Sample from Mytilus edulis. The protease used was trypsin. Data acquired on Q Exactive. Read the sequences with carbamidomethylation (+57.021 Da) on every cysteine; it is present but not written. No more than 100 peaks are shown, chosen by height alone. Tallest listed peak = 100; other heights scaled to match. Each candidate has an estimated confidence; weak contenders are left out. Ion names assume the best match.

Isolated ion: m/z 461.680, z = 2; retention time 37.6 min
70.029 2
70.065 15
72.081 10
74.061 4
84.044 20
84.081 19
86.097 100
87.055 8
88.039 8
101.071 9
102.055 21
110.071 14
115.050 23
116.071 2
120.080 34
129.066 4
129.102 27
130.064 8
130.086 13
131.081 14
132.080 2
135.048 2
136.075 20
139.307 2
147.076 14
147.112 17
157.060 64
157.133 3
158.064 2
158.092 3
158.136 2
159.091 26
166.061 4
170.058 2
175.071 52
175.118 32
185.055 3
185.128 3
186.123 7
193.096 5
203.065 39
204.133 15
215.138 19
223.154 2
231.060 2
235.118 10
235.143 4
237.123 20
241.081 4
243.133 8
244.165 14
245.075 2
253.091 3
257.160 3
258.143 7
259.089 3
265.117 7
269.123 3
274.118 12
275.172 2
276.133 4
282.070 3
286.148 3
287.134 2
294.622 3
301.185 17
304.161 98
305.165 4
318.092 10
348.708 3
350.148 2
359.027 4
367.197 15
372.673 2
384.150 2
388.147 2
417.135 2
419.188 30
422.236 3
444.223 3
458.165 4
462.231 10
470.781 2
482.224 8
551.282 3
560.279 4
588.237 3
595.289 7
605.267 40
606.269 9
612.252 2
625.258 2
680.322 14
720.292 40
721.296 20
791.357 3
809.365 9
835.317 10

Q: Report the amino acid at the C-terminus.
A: R = arginine.

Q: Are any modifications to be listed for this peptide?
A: Modifications to report: none.

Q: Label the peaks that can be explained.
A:
175.118	y1
304.161	y2
419.188	y3
605.267	y4
720.292	y5
835.317	y6
203.065	b2
318.092	b3
158.092	y1-NH3
286.148	y2-H2O
287.134	y2-NH3
588.237	y4-NH3
294.622	y4-NH3++
185.055	b2-H2O
175.071	a2
84.044	imm(E-H2O)
88.039	imm(D)
102.055	imm(E)
159.091	imm(W)
305.165	y2 M+1
606.269	y4 M+1
721.296	y5 M+1

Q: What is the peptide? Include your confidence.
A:
* SDDWDER (0.99)

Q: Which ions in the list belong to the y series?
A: y1, y2, y3, y4, y5 and y6.